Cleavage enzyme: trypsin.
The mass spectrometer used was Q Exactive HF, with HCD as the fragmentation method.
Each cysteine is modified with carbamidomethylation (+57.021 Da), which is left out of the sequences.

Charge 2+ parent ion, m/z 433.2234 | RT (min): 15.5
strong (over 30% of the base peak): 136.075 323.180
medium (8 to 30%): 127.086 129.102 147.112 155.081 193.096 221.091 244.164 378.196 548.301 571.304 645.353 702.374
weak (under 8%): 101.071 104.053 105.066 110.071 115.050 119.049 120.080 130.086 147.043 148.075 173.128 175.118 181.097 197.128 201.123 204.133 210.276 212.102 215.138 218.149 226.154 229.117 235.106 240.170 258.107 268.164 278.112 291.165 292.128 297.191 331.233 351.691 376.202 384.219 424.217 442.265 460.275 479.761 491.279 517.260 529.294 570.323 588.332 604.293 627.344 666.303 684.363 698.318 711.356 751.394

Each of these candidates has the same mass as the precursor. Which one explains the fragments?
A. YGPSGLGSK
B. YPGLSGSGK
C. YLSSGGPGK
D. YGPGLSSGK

D: YGPGLSSGK. b and y ions with a match: 8 for A, 6 for B, 4 for C and 11 for D.

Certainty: near certain
Assigned peaks: 136.075 (immonium Y), 323.180 (y7²⁺), 548.301 (y6), 702.374 (y8), 645.353 (y7), 129.102 (y1-H2O), 378.196 (y4), 193.096 (a2), 147.112 (y1), 155.081 (int. GP), 221.091 (b2), 127.086 (int. GP-CO), 491.279 (y5), 173.128 (int. LS-CO), 291.165 (y3), 130.086 (y1-NH3), 204.133 (y2), 268.164 (int. PGL), 201.123 (int. LS), 351.691 (y8²⁺), 424.217 (precursor-H2O²⁺), 212.102 (int. GPG), 627.344 (y7-H2O), 684.363 (y8-H2O)